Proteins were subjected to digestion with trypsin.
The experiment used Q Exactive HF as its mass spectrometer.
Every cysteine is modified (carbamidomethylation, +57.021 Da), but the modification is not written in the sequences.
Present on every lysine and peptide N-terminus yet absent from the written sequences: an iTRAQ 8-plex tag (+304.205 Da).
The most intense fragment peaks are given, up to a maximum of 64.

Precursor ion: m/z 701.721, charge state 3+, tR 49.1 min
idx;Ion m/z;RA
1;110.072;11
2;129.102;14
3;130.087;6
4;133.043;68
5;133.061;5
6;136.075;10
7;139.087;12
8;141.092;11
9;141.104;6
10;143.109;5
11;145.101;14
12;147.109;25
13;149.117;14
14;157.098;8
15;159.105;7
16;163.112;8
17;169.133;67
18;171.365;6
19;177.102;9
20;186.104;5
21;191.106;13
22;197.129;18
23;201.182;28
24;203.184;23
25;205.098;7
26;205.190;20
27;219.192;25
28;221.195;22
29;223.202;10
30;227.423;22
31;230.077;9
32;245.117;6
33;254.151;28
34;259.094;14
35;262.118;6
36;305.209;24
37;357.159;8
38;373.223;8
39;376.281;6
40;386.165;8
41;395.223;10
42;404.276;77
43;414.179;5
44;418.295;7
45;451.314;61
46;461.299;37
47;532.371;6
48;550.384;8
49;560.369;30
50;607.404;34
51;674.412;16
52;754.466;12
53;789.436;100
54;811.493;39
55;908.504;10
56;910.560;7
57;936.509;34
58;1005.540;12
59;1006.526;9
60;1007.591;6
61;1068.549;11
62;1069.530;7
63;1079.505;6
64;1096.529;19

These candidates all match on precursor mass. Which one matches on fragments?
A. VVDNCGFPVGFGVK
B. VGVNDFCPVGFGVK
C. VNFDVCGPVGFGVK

Result: B, VGVNDFCPVGFGVK. The matched b and y ions number 8 for A, 13 for B and 8 for C.

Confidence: 0.99
What each peak is:
int. GV-CO: 129.102
Imm-C(cam): 133.043
int. GV: 157.098
int. PV-CO: 169.133
int. PV: 197.129
int. ND: 230.077
int. PVG: 254.151
int. GFG: 262.118
intact tag: 305.209
int. CPV: 357.159
a1: 376.281
int. GVND: 386.165
b1: 404.276
int. CPVG: 414.179
y1: 451.314
b2: 461.299
a3: 532.371
y2: 550.384
b3: 560.369
y3: 607.404
b4: 674.412
y4: 754.466
b5: 789.436
y5: 811.493
a6: 908.504
y6: 910.560
b6: 936.509
b7-NH3: 1079.505
b7: 1096.529